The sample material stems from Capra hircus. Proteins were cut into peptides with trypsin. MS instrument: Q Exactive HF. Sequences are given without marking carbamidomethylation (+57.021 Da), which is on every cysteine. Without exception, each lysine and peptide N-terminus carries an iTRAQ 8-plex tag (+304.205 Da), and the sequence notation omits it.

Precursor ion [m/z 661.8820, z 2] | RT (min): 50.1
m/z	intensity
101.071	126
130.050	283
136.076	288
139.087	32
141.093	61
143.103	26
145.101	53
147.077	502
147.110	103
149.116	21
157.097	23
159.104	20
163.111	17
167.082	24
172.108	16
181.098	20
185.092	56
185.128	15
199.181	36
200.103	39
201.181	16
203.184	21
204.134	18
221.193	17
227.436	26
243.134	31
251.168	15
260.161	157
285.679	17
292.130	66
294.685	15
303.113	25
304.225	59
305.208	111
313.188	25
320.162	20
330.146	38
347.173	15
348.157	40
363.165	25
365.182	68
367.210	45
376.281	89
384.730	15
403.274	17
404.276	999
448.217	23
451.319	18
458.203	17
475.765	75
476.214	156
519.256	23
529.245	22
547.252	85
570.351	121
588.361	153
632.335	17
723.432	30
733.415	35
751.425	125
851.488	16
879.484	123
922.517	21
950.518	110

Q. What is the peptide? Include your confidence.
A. VPSYQALLQ, probability 99%

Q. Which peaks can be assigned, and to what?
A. 147.077: y1, 260.161: y2, 404.276: b1, 588.361: b3, 751.425: b4, 879.484: b5, 950.518: b6, 130.050: y1-NH3, 243.134: y2-NH3, 570.351: b3-H2O, 733.415: b4-H2O, 376.281: a1, 723.432: a4, 851.488: a5, 157.097: int. PS-CO, 167.082: int. PS-H2O, 172.108: int. QA-CO, 185.092: int. PS, 185.128: int. AL, 200.103: int. QA, 292.130: int. YQ, 313.188: int. QAL, 363.165: int. YQA, 476.214: int. PSYQ, 547.252: int. PSYQA, 101.071: imm. Q, 136.076: imm. Y

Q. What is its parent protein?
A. Collagen alpha-1(VI) chain (A0A452DR93), residues 918 to 926; the same sequence is also encoded elsewhere (other genes: 2).